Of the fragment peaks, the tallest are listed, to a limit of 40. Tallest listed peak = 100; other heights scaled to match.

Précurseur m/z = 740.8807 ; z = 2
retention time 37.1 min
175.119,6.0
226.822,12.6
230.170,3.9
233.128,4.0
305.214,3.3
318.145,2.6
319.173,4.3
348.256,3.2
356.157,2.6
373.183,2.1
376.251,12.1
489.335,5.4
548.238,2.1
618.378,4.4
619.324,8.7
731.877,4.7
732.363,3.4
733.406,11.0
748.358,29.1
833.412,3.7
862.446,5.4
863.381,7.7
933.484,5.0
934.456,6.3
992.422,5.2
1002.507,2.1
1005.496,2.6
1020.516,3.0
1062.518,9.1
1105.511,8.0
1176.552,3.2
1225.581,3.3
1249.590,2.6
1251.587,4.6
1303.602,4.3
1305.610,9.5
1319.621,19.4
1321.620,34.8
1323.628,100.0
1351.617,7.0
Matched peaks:
y7	748.36
b1	376.25
b4	733.41
y10	1105.51
y8	863.38
y1	175.12
b5	862.45
b2	489.34
y9	992.42
b6	933.48
precursor-H2O++	731.88
b3	618.38
precursor-NH3++	732.36
whole tag	305.21
a1	348.26
b7	1020.52
b7-H2O	1002.51
y3-NH3	373.18
Match: (+304.21)-AIEDEASASQR - very strong
PTMs: a TMTpro tag on the N-terminus; Monoisotopic mass: 1479.7490 Da; Matched intensity: 33%; From protein: Chromosome partition protein Smc (smc, Q6MNS9); Residues the ladder does not order: A8-Q10

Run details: The specimen is from Bdellovibrio bacteriovorus HD100. The sample: strain: HD100 and K-12 MG1655; material: cell pellet; genotype: wild type; medium: Ca/HEPES buffer. The digesting enzyme was trypsin. Measurements were performed with Orbitrap Fusion Lumos as the instrument.